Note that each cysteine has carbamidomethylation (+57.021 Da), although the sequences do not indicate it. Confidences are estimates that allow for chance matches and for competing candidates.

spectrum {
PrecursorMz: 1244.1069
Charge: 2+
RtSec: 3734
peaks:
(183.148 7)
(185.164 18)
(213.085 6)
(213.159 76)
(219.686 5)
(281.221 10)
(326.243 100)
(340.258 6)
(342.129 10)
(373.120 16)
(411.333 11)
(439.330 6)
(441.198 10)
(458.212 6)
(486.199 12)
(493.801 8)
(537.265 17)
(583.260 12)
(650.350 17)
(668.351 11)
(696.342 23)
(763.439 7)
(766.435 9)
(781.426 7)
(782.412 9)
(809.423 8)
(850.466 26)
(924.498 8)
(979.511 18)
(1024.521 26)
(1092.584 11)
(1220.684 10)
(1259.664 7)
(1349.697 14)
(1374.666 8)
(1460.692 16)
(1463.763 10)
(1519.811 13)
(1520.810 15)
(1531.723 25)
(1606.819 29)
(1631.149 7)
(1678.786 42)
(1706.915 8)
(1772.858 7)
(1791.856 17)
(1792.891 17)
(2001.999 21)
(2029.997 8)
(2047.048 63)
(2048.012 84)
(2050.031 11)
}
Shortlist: {"LPDCPIIFASDSFLELTEYTR": "very likely"}
PTMs: only the fixed ones | Molecular formula: C113H171N25O36S | Explained intensity: 24% | Bond coverage: 8 of 20 | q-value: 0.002 | Measured neutral mass: 2486.199 Da | Order not fixed by the main ion series: L1-C4, S10-F13, L14-E15, L16-R21
Ion assignments: y6 at 782.412 | y8 at 1024.521 | y12 at 1460.692 | y13 at 1531.723 | y14 at 1678.786 | y15 at 1791.856 | y17 at 2001.999 | b4 at 486.199 | b5 at 583.260 | b6 at 696.342 | b7 at 809.423 | a2 at 183.148 | a7 at 781.426

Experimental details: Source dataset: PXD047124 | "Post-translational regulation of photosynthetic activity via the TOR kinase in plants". Species sampled: Nicotiana benthamiana. Recorded for this sample: material: leaf; treatment: biotin labelling; time: 30 min; extract: streptavidin enrichment of biotinylated proteins. Proteins were subjected to digestion with trypsin. The spectra come from Q Exactive, and fragmentation was by HCD.